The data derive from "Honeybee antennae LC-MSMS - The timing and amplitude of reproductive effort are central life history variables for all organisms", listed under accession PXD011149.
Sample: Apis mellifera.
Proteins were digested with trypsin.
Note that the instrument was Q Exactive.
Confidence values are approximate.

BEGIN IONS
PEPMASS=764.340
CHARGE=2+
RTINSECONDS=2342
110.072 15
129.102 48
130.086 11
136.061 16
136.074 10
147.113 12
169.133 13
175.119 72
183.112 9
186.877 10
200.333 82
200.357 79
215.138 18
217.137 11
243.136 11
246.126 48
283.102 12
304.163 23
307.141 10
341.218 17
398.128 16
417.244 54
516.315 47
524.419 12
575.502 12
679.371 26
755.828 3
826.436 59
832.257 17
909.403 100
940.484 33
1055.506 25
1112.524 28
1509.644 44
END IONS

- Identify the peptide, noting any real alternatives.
  QGDDGDNFYVIER
Conf.: 0.99

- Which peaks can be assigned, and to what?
  136.074 Imm-Y
175.119 y1
283.102 b3-H2O
304.163 y2
398.128 b4-H2O
417.244 y3
516.315 y4
679.371 y5
755.828 precursor-NH3²⁺
826.436 y6
940.484 y7
1055.506 y8
1112.524 y9